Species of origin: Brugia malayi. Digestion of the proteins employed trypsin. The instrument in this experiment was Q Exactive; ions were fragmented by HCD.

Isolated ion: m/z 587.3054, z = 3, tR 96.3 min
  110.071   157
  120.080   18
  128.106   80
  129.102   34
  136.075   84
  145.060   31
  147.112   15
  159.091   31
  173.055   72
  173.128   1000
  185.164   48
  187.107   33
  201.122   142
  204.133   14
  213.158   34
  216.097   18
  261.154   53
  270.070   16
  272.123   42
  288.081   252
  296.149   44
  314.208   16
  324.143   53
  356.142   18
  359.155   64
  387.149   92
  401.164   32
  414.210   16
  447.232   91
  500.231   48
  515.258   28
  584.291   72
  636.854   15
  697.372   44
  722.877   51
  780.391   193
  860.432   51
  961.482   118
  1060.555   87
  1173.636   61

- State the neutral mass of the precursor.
  First m/z − 1.00728, then × 3: 1758.894 Da.

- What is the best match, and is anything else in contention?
  SIDGDVLVTYIHWGGK (almost certain, 99%)

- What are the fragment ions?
  147.112 is y1, 204.133 is y2, 261.154 is y3, 447.232 is y4, 584.291 is y5, 697.372 is y6, 860.432 is y7, 961.482 is y8, 1060.555 is y9, 1173.636 is y10, 636.854 is y11^2, 722.877 is y13^2, 780.391 is y14^2, 201.122 is b2, 129.102 is y1-H2O, 187.107 is y2-NH3, 173.128 is a2, 145.060 is int. DG-CO, 173.055 is int. DG, 185.164 is int. VL-CO, 213.158 is int. VL, 272.123 is int. GDV, 288.081 is int. DGD, 296.149 is int. HW-CO, 314.208 is int. LVT, 324.143 is int. HW, 387.149 is int. DGDV, 401.164 is int. IDGD, 414.210 is int. YIH, 515.258 is int. TYIH, 110.071 is imm. H, 136.075 is imm. Y, 159.091 is imm. W